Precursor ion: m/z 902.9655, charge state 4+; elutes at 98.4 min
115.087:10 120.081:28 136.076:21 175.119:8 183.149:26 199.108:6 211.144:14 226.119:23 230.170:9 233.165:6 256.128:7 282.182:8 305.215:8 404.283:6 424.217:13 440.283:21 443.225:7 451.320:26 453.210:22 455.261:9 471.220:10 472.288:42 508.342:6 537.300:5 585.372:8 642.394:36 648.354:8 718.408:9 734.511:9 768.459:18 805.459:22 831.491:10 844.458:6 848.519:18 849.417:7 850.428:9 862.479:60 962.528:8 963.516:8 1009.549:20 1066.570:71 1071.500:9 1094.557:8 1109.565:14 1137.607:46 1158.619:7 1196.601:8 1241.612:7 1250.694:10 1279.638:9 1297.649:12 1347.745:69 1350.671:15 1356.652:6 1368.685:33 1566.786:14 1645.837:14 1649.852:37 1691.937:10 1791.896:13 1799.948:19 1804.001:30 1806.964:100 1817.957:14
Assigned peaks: 175.119: y1; 472.288: y4; 585.372: y5; 642.394: y6; 805.459: y7; 862.479: y8; 1009.549: y9; 1066.570: y10; 1137.607: y11; 1250.694: y12; 1347.745: y13; 1817.957: y19; 1109.565: b6; 1196.601: b7; 1297.649: b8; 1368.685: b9; 1566.786: b11; 1791.896: b13; 455.261: y4-NH3; 1799.948: y19-H2O; 1279.638: b8-H2O; 1350.671: b9-H2O; 1645.837: b12-H2O; 183.149: PL-CO internal; 199.108: PT internal; 211.144: PL internal; 226.119: PQ internal; 256.128: PGT internal; 282.182: PLA internal; 424.217: PTPQ internal; 471.220: PGTGGT internal; 120.081: immonium F; 136.076: immonium Y; 305.215: whole tag
Candidate: [TMTpro]-LFSYMYSTAPTPQPGTGGTPLAGFGYGLPISR [firm, 99%]
Elemental formula: C161[13C]7H251N37[15N]2O47S
Theoretical neutral mass: 3607.8346 Da
Precursor error: -0.5 ppm
Explained intensity: 62%
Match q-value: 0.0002
Protein match: [Pyruvate dehydrogenase (acetyl-transferring)] kinase isozyme 2, mitochondrial (Pdk2, Q64536)
Position in protein: 303-334
Species: Rattus norvegicus
Order taken from the database: L1-Y6, P10-T11, P12-Q13, P14-T19, P29-S31

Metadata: Taxon: Rattus norvegicus. Recorded for this sample: material: hippocampus; time: young adult (8 weeks old at start); tmt mix: ethanol gavage and water gavage rats; fraction: 3. Proteolysis: trypsin. Note that the instrument was Q Exactive HF.